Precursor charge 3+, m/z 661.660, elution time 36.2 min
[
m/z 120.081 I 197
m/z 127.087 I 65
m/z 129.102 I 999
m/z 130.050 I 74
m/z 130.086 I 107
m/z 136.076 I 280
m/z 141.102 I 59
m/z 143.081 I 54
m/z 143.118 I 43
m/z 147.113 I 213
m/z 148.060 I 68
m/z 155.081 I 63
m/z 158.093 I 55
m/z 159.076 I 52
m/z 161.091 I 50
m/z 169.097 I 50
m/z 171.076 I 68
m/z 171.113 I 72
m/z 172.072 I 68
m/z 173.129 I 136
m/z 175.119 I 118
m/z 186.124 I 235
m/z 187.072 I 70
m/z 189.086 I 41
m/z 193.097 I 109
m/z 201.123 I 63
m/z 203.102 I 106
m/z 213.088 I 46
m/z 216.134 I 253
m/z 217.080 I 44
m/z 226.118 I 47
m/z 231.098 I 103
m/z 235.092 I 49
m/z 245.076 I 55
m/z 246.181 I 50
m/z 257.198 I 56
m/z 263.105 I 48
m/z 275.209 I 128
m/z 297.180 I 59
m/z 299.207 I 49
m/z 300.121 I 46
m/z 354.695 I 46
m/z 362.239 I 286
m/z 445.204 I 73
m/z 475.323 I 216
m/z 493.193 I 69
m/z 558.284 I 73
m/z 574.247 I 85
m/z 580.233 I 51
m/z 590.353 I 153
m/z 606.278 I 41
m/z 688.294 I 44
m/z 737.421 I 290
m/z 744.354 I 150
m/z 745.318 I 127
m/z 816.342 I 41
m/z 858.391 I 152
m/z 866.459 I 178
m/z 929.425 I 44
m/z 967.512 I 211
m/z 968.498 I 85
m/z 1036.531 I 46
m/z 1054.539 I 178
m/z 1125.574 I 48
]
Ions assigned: 147.113 y1+, 275.209 y2+, 362.239 y3+, 475.323 y4+, 590.353 y5+, 737.421 y6+, 866.459 y7+, 967.512 y8+, 1054.539 y9+, 1125.574 y10+, 171.113 b2+, 299.207 b3+, 558.284 b6+, 744.354 b8+, 858.391 b9+, 929.425 b10+, 129.102 y1-H2O+, 130.086 y1-NH3+, 257.198 y2-H2O+, 1036.531 y9-H2O+, 141.102 b3-H2O++, 143.118 a2+, 493.193 internal TEFD, 120.081 immonium F
Peptide: IGKGSDEGNASTEFDISKK (0.99)
Mods: none | Chemical formula: C83H135N23O33 | Calculated mass: 1981.9593 Da | Share of listed intensity explained: 56% | Cleavages seen: 14 of 18 | Measured neutral mass: 1981.958 Da

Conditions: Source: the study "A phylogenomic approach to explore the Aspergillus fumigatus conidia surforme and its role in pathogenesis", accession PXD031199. Experimental condition: material: conidial surface peptides (trypsin shaving); medium: potato dextrose agar. The peptides come from proteins digested with trypsin. These spectra were measured on Q Exactive HF.